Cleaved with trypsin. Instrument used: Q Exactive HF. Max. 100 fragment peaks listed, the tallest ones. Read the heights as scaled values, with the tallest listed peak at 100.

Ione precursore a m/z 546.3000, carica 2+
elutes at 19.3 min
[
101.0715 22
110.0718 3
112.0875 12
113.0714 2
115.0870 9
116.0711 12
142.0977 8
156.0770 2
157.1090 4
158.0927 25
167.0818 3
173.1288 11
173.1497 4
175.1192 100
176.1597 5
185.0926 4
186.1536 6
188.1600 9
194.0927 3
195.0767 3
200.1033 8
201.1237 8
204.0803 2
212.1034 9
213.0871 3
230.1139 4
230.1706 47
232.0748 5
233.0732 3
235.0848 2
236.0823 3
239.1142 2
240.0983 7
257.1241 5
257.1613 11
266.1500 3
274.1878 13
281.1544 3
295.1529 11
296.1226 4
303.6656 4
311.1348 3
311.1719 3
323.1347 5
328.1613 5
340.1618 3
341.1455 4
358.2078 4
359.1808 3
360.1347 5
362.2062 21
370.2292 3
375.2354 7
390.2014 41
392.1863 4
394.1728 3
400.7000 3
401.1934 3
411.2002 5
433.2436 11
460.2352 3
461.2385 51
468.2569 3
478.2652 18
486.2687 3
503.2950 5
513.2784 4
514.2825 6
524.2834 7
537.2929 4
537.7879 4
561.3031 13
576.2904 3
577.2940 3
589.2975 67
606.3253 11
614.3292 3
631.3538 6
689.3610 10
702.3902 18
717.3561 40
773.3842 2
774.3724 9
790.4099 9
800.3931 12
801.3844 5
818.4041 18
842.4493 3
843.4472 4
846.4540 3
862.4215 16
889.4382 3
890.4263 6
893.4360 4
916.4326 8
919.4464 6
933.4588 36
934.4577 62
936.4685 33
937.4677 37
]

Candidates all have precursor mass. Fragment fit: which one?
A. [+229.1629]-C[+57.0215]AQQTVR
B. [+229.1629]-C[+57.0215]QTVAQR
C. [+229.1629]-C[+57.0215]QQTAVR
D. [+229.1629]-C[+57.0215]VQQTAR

Option: A; peptide: [+229.1629]-C[+57.0215]AQQTVR. Matched b and y ion counts: 11 for A, 3 for B, 5 for C and 3 for D.

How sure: firm, 99%
Fragment assignments:
ion	m/z
Q immonium	101.07
R-NH3 immonium	112.09
y(1)-H2O	157.11
y(1)-NH3	158.09
int(TV-CO)	173.13
y(1)	175.12
int(AQ)	200.10
int(TV)	201.12
int(QT-H2O)	212.10
int(QT)	230.11
tag ion	230.17
int(QQ)	257.12
y(2)-NH3	257.16
y(2)	274.19
int(AQQ)	328.16
y(3)-NH3	358.21
a(1)	362.21
y(3)	375.24
b(1)	390.20
a(2)	433.24
b(2)	461.24
y(4)-NH3	486.27
y(4)	503.30
precursor-H2O^2	537.29
precursor-NH3^2	537.79
a(3)	561.30
b(3)	589.30
y(5)-NH3	614.33
y(5)	631.35
a(4)	689.36
y(6)	702.39
b(4)	717.36
a(5)	790.41
b(5)-H2O	800.39
b(5)-NH3	801.38
b(5)	818.40